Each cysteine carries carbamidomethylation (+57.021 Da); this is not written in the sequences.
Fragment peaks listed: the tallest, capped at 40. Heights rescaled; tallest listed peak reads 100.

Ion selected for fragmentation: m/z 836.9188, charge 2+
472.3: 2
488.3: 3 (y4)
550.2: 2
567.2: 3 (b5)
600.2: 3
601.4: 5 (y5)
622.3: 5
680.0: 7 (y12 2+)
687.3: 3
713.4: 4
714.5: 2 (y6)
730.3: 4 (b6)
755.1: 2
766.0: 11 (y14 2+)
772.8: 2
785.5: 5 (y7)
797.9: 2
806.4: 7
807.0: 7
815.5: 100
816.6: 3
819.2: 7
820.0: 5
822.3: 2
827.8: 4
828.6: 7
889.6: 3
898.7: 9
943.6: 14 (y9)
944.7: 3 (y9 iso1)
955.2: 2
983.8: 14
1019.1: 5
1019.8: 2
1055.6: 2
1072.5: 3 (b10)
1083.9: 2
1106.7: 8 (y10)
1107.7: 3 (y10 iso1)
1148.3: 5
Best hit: [Carbamyl]-VGDDHYGTAILNNLK [85%]
Molecular formula: C72H113N21O25
Calculated mass: 1671.8216 Da
Precursor error: +0.8 ppm
Explained intensity: 26%
Cleavages seen: 8 of 14
Organism: Bacillus subtilis
Precursor neutral mass: 1671.823 Da
Stretches of unproven order: G2-D3, D4-H5, G7-T8, N12-K15

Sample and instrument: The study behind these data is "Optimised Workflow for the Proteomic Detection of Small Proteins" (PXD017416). The biological material was derived from Bacillus subtilis subsp. subtilis str. 168. Experimental condition: strain: 168 trp+; material: cells; extract: Lys-C digest; method: LTQ Orbitrap Elite, CID. Ions fragmented via CID. MS2 resolution: low (0.5 m/z tolerance).